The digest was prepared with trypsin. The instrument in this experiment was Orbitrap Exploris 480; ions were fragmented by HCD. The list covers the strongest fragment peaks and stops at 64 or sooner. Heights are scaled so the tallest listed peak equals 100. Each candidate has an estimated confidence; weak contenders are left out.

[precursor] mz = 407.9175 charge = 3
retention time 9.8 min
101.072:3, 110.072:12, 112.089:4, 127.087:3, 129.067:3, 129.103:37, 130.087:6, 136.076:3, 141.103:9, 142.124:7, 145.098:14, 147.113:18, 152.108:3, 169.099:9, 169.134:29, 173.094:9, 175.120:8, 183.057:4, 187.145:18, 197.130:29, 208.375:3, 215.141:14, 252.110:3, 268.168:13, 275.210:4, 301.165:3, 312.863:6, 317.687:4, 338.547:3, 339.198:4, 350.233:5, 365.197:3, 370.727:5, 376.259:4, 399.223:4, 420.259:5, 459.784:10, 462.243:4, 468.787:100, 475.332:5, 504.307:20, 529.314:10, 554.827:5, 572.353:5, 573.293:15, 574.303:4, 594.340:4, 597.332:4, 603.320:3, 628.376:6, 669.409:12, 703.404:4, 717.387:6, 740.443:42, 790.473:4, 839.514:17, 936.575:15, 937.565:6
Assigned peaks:
mz,ion
147.113,y1
275.210,y2
376.259,y3
475.332,y4
669.409,y6
740.443,y7
370.727,y7^2
839.514,y8
420.259,y8^2
936.575,y9
468.787,y9^2
312.863,y9^3
504.307,y10^2
554.827,y11^2
215.141,b2
129.103,y1-18
130.087,y1-17
459.784,y9-18^2
197.130,b2-18
268.168,b3-18
529.314,b11-18^2
187.145,a2
101.072,internal-AG-28
129.067,internal-AG
141.103,internal-AP-28
145.098,internal-TA-28
169.099,internal-AP
173.094,internal-TA
365.197,internal-VAGH
110.072,immonium H
ID: ITAPVAGHVTKK (secure, 99%)
Modifications: none
Monoisotopic mass: 1220.7241 Da
Precursor mass error: +5.4 ppm
Explained intensity: 75%
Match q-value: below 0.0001
Protein match: HlyD family secretion protein (C3Y92_16305, A0A4P6I436)
Protein positions: 272-283
Stretches of unproven order: G7-H8